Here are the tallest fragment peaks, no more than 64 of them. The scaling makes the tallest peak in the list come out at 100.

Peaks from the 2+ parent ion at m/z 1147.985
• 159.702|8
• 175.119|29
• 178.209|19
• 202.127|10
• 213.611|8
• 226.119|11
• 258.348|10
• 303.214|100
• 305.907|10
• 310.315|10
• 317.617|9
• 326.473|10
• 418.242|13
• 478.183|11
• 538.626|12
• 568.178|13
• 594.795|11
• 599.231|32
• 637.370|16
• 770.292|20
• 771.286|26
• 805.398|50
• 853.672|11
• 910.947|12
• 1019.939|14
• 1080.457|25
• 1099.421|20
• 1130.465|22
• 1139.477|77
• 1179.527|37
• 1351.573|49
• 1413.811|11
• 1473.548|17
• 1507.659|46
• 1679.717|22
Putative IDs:
1. QEDKDGDGVGDVC(cam)DNC(cam)IDKR, 90%
Mods: carbamidomethylation on C13 and carbamidomethylation on C16 | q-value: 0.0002 | Source protein: YD repeat protein (Fjoh_0606, A5FMC0) | Taxon: Flavobacterium johnsoniae | Observed mass: 2293.955 Da | Residues whose order the peaks leave open: Q1-D5, G6-D7, G8-V9, G10-D11, C13-D14, N15-I17
Annotation:
175.119,y(1)
303.214,y(2)
418.242,y(3)
599.231,b(5)-NH3
770.292,b(7)-H2O
771.286,b(7)-NH3
805.398,y(6)
1080.457,y(8)
1099.421,b(11)-NH3
1139.477,p-NH3 2+
1179.527,y(9)
1351.573,y(11)
1473.548,b(14)-NH3
1507.659,y(13)
1679.717,y(15)

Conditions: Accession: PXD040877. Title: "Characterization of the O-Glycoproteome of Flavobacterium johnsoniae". Organism: Flavobacterium johnsoniae UW101. The sample: strain: UW101; extract: SDS-PAGE gel bands, trypsin digest. Protein digestion was performed with trypsin. Instrument of acquisition: Orbitrap Fusion Lumos.